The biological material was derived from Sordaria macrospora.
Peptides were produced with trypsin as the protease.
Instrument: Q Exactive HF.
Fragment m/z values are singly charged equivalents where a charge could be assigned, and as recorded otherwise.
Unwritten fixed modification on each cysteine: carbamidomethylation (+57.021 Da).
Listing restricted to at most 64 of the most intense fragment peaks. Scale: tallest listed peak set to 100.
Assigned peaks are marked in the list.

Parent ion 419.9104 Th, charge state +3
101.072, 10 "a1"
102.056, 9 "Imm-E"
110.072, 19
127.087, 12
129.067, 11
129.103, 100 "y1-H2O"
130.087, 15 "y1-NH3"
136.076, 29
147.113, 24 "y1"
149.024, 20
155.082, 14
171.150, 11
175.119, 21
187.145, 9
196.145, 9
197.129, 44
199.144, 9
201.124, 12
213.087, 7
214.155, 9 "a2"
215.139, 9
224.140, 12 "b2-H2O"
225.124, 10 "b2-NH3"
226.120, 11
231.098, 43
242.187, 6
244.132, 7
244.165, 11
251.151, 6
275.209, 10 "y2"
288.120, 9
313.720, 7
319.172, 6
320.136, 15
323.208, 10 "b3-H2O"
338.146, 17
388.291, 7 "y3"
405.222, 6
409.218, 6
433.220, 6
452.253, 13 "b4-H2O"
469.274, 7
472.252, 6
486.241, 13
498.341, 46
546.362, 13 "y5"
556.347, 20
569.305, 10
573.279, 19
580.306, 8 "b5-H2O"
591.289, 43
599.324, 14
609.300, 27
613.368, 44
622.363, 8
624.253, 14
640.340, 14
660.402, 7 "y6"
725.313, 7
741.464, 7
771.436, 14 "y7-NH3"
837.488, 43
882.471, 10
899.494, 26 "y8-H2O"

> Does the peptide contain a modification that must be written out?
No, none.

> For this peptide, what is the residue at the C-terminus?
K, lysine.

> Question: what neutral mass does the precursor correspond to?
Neutral mass: 1256.709 Da; formula: (m/z − 1.00728) × 3.

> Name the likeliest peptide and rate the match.
1) QLVEQNSALKK (firm)

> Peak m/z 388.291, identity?
What appears at m/z 388.291 is y3, namely the last 3 residues (LKK), charge 1+.

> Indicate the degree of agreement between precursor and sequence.
Error +0.4 ppm vs. calculated m/z 419.9102.

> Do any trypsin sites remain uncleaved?
The number of missed sites is 1: after K10.

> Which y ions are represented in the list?
y1, y2, y3, y5 and y6.